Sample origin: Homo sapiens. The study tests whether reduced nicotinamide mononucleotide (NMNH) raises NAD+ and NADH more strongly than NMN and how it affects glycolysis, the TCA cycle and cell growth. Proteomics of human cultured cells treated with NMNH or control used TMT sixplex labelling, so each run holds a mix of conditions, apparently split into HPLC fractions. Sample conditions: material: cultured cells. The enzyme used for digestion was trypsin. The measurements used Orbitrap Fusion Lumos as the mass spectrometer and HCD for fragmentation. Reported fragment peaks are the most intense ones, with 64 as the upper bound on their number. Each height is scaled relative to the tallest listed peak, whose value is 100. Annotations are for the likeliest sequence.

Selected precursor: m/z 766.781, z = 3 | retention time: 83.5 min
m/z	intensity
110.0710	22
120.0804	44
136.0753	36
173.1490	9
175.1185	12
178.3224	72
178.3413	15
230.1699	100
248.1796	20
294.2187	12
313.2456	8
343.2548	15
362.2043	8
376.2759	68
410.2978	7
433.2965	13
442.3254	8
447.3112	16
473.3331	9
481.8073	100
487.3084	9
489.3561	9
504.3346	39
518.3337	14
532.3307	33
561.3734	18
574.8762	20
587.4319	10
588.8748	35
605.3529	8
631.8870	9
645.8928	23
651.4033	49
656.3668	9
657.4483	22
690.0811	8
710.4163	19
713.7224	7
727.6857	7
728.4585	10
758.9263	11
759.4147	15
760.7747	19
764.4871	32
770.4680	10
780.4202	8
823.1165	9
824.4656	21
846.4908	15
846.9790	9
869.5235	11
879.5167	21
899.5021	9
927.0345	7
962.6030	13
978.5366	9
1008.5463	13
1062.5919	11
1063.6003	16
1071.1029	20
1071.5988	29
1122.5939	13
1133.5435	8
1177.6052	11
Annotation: y(1) (376.2759) | y(2) (504.3346) | y(3) (651.4033) | y(4) (764.4871) | y(5) (879.5167) | y(6) (1008.5463) | y(7) (1122.5939) | b(1) (587.4319) | b(1)^2 (294.2187) | b(4) (962.6030) | b(4)^2 (481.8073) | b(5)^2 (532.3307) | b(6)^2 (588.8748) | b(7)^2 (645.8928) | b(8)^2 (710.4163) | b(10)^2 (824.4656) | y(2)-NH3 (487.3084) | b(9)-H2O^2 (758.9263) | b(9)-NH3^2 (759.4147) | p-H2O^3 (760.7747) | imm. F (120.0804) | intact tag (230.1699)
Proposed peptide: (tmt)-K(tmt)LFDTLNEDLFQK(tmt) - 99%
Modifications: a TMT 6/10/11-plex tag on the N-terminus, a TMT 6/10/11-plex tag on K1 and a TMT 6/10/11-plex tag on K13
Molecular formula: C98[13C]12H175N20[15N]3O29
Monoisotopic mass: 2297.3240 Da
Intensity explained: 54%
Cleavages seen: 10 of 12
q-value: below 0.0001
Protein match: Heat shock 70 kDa protein 13 (HSPA13, P48723)
Protein's organism: Homo sapiens
Neutral mass: 2297.321 Da